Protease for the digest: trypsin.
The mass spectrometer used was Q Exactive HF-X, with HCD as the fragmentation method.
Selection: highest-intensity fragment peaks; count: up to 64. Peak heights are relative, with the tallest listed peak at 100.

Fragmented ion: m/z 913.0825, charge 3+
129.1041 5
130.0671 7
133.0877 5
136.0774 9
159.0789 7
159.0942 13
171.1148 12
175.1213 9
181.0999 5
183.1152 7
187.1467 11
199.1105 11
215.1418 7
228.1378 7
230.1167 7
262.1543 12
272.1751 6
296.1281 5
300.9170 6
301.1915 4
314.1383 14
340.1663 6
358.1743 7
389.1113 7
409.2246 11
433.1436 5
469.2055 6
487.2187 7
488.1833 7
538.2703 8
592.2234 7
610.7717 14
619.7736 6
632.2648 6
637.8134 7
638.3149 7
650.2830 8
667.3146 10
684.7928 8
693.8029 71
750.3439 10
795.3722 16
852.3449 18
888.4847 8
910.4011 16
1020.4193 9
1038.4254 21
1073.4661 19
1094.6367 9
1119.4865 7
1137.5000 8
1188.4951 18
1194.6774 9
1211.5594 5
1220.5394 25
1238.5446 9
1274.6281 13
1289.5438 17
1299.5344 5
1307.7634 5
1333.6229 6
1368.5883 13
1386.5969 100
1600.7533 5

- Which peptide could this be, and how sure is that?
  TGAGAEYSDWVTLPTDYDQEEFSR (confident, 99%)

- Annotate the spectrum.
  136.0774 [imm. Y] | 159.0789 [b2] | 159.0942 [imm. W] | 171.1148 [int. PT-28] | 175.1213 [y1] | 181.0999 [int. PT-18] | 187.1467 [int. TL-28] | 199.1105 [int. PT] | 215.1418 [int. TL] | 230.1167 [b3] | 262.1543 [y2] | 296.1281 [int. PTD-18] | 314.1383 [int. PTD] | 340.1663 [b5-18] | 358.1743 [b5] | 409.2246 [y3] | 469.2055 [b6-18] | 487.2187 [b6] | 538.2703 [y4] | 650.2830 [b7] | 667.3146 [y5] | 684.7928 [y11-18^2] | 693.8029 [y11^2] | 750.3439 [y12^2] | 795.3722 [y6] | 852.3449 [b9] | 910.4011 [y7] | 1020.4193 [b10-18] | 1038.4254 [b10] | 1073.4661 [y8] | 1119.4865 [b11-18] | 1137.5000 [b11] | 1188.4951 [y9] | 1220.5394 [b12-18] | 1238.5446 [b12] | 1289.5438 [y10] | 1333.6229 [b13-18] | 1368.5883 [y11-18] | 1386.5969 [y11]

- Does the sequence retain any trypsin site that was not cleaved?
  No, none.

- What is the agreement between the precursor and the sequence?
  The error is +15.7 ppm relative to the theoretical m/z of 913.0682.

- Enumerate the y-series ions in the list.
  y1, y2, y3, y4, y5, y6, y7, y8, y9, y10, y11 and y12.